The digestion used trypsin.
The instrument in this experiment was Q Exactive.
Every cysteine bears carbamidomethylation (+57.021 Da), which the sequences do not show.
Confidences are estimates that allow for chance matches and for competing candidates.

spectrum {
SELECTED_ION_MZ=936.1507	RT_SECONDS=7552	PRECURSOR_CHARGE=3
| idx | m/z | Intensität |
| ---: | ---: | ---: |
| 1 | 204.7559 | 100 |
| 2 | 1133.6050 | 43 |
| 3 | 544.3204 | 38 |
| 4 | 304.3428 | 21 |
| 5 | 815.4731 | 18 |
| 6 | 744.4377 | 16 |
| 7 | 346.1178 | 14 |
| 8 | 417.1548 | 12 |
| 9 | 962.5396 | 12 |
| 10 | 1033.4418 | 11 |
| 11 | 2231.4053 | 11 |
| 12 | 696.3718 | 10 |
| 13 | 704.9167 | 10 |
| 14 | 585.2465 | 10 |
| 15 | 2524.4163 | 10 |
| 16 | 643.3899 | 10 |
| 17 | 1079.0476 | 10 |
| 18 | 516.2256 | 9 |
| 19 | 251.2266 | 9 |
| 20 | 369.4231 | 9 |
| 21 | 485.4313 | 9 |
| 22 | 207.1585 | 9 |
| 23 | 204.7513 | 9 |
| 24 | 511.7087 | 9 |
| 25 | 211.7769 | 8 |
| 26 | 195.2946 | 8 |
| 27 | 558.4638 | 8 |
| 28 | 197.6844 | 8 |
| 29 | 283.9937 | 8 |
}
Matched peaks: {"544.3204": "y4", "643.3899": "y5", "744.4377": "y6", "815.4731": "y7", "962.5396": "y8", "1133.6050": "y10", "346.1178": "b3", "417.1548": "b4", "516.2256": "b5", "585.2465": "b6-18", "1033.4418": "b10-18"}
Best hit: CGQAVSVSDFPLWLLGNFATVQQVR[+14.0157]
Probability: 0.35
Close rivals: none found
Precursor neutral mass: 2805.430 Da